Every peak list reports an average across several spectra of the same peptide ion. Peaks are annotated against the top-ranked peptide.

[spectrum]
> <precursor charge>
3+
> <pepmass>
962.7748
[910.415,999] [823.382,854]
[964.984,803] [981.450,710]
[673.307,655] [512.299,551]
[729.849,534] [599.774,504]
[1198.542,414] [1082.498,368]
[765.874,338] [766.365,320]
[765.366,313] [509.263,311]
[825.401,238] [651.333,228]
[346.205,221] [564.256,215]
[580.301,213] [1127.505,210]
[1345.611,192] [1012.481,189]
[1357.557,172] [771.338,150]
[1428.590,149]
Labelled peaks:
| m/z | ion |
|---|---|
| 910.415 | y10 |
| 823.382 | y9 |
| 981.450 | y11 |
| 673.307 | b13++ |
| 729.849 | b14++ |
| 599.774 | b12++ |
| 1198.542 | b12 |
| 1082.498 | y12 |
| 765.874 | b15++ isotope |
| 766.365 | y8 |
| 765.366 | b15++ |
| 509.263 | y5 |
| 651.333 | y7 |
| 346.205 | y4 |
| 564.256 | b11++ |
| 580.301 | y6 |
| 1127.505 | b11 |
| 1345.611 | b13 |
| 1012.481 | b10 |
| 1357.557 | y14 |
| 771.338 | y16++ |
| 1428.590 | y15 |
Rank 1: AALAGEDK(+42.01)DVDAFLADC(+57.02)TASGDAAYGAAK
Conf.: 55%
Other contenders: (+42.01)-AALAGEDKDVDAFLADC(+57.02)TASGDAAYGAAK 40%
Source protein: Methionine S-methyltransferase (MMT1, Q8W519) | Location: 2-30 | Organism: Zea mays

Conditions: Organism(s): Zea mays. Fragmentation by CID.